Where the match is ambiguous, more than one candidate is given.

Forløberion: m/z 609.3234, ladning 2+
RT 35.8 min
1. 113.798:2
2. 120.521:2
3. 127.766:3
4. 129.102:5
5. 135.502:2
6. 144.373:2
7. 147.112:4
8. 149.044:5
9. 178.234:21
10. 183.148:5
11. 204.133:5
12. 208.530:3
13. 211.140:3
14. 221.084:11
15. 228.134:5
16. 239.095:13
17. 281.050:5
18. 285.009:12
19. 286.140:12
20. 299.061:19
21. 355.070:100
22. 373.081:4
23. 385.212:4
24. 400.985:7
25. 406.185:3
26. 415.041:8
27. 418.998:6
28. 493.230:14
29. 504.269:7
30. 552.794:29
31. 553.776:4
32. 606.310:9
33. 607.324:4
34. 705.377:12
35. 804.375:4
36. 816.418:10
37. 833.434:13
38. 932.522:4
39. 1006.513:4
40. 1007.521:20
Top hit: GDLVQVISGSDK - 0.99
Mods: none; Formula: C51H88N14O20; Calculated mass: 1216.6299 Da; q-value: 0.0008; Order taken from the database: G1-L3, G9-D11
Marked peaks: 493.23 y5; 833.43 y8; 705.38 y7; 286.14 b3; 816.42 y8-NH3; 606.31 y6; 129.10 y1-H2O; 932.52 y9; 385.21 b4; 147.11 y1; 406.19 y4

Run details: Material from Pyropia haitanensis was analysed. Conditions of this sample: material: thalli; treatment: hydrated (control). The sample was digested using trypsin. The fragmentation method was HCD, and the measurements were made on Orbitrap Fusion Lumos.